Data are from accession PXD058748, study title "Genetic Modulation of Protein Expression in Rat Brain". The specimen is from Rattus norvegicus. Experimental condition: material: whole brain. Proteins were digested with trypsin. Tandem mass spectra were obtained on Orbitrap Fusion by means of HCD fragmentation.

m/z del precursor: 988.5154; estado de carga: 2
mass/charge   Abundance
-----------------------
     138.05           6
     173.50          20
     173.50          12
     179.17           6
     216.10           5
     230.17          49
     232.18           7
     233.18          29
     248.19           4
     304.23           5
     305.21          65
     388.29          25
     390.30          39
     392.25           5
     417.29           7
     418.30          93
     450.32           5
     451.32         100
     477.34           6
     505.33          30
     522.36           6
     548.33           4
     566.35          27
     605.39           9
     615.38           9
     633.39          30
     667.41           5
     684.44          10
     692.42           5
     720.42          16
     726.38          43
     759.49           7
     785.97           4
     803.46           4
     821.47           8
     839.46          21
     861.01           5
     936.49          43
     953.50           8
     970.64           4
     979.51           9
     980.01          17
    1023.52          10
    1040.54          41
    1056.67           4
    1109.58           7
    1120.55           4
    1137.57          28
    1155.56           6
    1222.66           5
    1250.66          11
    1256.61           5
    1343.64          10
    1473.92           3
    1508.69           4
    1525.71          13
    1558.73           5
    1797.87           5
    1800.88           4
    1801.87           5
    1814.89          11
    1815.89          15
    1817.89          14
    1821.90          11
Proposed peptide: [TMTpro]-LSQSTDSNLC[Carbamidomethyl]DK[TMTpro], 99%
Modifications: a TMTpro tag on the N-terminus, carbamidomethylation on C10 and a TMTpro tag on K12 | Formula: C69[13C]14H140N18[15N]4O30S | Calculated mass: 1975.0178 Da | Share of listed intensity explained: 72% | Bonds covered: 11 of 11 | Observed mass: 1975.016 Da
Ions assigned: {"internal-SQ": 216.10, "cleaved tag": 305.21, "a1": 390.30, "b1": 418.30, "y1": 451.32, "a2": 477.34, "b2": 505.33, "y2-H2O": 548.33, "y2": 566.35, "a3": 605.39, "b3-H2O": 615.38, "b3": 633.39, "a4": 692.42, "b4": 720.42, "y3": 726.38, "b5-H2O": 803.46, "b5": 821.47, "y4": 839.46, "b6": 936.49, "y5": 953.50, "precursor-H2O^2": 979.51, "precursor-NH3^2": 980.01, "b7": 1023.52, "y6": 1040.54, "a8": 1109.58, "b8-NH3": 1120.55, "b8": 1137.57, "y7": 1155.56, "a9": 1222.66, "b9": 1250.66, "y8": 1256.61, "y9": 1343.64, "b11-NH3": 1508.69, "b11": 1525.71, "y11": 1558.73}